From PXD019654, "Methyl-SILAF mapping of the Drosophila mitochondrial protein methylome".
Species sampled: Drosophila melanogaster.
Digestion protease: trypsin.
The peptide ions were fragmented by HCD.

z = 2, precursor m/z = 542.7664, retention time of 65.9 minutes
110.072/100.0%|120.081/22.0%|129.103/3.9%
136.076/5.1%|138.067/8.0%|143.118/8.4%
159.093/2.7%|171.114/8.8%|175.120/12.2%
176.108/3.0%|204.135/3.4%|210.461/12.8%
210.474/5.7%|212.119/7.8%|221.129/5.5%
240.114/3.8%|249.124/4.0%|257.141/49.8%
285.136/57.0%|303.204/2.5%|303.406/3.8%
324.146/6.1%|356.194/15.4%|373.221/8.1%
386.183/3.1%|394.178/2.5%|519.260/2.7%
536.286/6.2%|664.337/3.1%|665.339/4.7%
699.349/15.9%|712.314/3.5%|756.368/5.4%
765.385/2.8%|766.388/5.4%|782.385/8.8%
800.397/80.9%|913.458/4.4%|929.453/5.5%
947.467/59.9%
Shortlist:
1) HFTYYPTR [very strong, 99%]
Precursor error: +4.1 ppm; Matched intensity: 81%; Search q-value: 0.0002; Specificity: one end was not made by the enzyme
Peaks accounted for:
110.072/100.0% = imm. H|120.081/22.0% = imm. F|129.103/3.9% = unassigned
136.076/5.1% = imm. Y|138.067/8.0% = unassigned|143.118/8.4% = unassigned
159.093/2.7% = unassigned|171.114/8.8% = unassigned|175.120/12.2% = y1
176.108/3.0% = unassigned|204.135/3.4% = unassigned|210.461/12.8% = unassigned
210.474/5.7% = unassigned|212.119/7.8% = unassigned|221.129/5.5% = internal-FT-28
240.114/3.8% = unassigned|249.124/4.0% = internal-FT|257.141/49.8% = a2
285.136/57.0% = b2|303.204/2.5% = unassigned|303.406/3.8% = unassigned
324.146/6.1% = unassigned|356.194/15.4% = y3-17|373.221/8.1% = y3
386.183/3.1% = b3|394.178/2.5% = unassigned|519.260/2.7% = y4-17
536.286/6.2% = y4|664.337/3.1% = unassigned|665.339/4.7% = unassigned
699.349/15.9% = y5|712.314/3.5% = b5|756.368/5.4% = unassigned
765.385/2.8% = unassigned|766.388/5.4% = unassigned|782.385/8.8% = y6-18
800.397/80.9% = y6|913.458/4.4% = unassigned|929.453/5.5% = y7-18
947.467/59.9% = y7